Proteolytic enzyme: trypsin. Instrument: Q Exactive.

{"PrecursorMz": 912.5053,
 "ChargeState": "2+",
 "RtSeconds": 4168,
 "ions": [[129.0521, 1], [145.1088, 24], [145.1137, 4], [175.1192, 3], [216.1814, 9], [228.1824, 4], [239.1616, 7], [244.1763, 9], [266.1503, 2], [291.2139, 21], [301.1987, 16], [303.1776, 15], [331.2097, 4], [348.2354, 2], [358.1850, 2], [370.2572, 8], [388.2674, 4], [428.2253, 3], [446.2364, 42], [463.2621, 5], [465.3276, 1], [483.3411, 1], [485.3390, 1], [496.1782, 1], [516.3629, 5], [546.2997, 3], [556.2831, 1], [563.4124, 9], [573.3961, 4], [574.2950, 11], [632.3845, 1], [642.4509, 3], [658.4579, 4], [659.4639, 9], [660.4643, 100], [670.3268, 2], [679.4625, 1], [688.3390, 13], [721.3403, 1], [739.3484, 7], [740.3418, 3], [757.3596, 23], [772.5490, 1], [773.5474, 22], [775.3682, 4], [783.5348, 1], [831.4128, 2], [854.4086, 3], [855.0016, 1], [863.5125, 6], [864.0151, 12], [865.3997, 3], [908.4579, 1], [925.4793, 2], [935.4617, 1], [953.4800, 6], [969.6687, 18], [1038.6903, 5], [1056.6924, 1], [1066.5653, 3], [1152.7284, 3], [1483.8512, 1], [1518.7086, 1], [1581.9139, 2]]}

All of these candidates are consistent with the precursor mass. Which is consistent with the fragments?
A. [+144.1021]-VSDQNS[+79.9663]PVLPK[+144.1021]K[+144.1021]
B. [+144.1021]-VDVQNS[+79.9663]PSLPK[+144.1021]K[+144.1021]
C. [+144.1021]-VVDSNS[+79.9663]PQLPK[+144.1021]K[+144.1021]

Answer: A

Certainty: secure
Matched peaks: y1 at 291.2139, y2 at 563.4124, y3 at 660.4643, y4 at 773.5474, y6 at 969.6687, y6 2+ at 485.3390, b1 at 244.1763, b2 at 331.2097, b3 at 446.2364, b4 at 574.2950, b5 at 688.3390, y3-H2O at 642.4509, y7-H3PO4 at 1038.6903, y8-H3PO4 at 1152.7284, b3-H2O at 428.2253, b4-H2O at 556.2831, b5-H2O at 670.3268, b6-H3PO4 at 757.3596, b7-H3PO4 at 854.4086, b8-H3PO4 at 953.4800, b9-H3PO4 at 1066.5653, a1 at 216.1814, a4 at 546.2997, parent-H3PO4 2+ at 863.5125, int PK[+144.1021] at 370.2572, int LPK[+144.1021] at 483.3411, int PVLPK[+144.1021] at 679.4625, intact tag at 145.1088, parent-H3PO4 2+ M+1 at 864.0151